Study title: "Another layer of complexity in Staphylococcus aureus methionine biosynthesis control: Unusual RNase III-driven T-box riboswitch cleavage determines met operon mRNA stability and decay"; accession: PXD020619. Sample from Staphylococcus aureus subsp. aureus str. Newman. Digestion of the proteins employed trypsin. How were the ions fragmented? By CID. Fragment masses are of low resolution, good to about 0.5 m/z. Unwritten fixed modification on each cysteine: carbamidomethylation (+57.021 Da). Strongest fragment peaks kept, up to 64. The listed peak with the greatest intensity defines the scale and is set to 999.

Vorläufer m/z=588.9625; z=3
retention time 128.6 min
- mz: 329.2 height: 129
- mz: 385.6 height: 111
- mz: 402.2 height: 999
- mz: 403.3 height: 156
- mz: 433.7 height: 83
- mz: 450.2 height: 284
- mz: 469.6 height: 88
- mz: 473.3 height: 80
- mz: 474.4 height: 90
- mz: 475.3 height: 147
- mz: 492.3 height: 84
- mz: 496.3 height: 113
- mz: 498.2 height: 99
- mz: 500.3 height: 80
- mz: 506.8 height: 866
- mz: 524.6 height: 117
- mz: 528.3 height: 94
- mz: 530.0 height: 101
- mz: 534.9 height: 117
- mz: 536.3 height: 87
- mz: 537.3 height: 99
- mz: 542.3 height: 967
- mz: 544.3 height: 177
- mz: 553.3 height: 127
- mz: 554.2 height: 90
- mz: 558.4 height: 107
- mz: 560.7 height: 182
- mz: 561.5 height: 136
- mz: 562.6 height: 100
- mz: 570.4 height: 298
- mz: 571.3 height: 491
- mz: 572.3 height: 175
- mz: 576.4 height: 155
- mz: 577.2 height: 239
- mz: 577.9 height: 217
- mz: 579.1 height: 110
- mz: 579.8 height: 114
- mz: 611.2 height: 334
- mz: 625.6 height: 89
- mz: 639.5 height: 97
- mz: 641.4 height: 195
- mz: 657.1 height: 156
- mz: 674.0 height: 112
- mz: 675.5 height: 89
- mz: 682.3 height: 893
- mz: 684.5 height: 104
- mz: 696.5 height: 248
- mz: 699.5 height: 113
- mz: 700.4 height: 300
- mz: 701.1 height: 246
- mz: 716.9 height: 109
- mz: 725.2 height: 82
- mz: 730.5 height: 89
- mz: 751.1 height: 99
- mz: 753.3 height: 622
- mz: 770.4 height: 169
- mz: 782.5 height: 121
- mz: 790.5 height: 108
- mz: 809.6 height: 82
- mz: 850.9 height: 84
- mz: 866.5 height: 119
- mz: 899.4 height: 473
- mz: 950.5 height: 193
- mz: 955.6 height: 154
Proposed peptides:
#1 M(ox)IAPVLEELAADYEGK | strong
Modified residues: oxidation on M1
Calculated monoisotopic mass: 1763.8652 Da
Intensity explained: 41%
Cleavages seen: 10 of 15
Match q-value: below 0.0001
Order taken from the database: I2-V5, E14-K16
Fragment matches:
433.7 y8(2+)
496.3 y4
498.2 y9(2+)
500.3 a5
506.8 b9(2+)
528.3 b5
542.3 b10(2+)
577.9 b11(2+)
611.2 y5
641.4 b6
682.3 y6
716.9 b13(2+)
753.3 y7
770.4 b7
809.6 y15(2+)
899.4 b8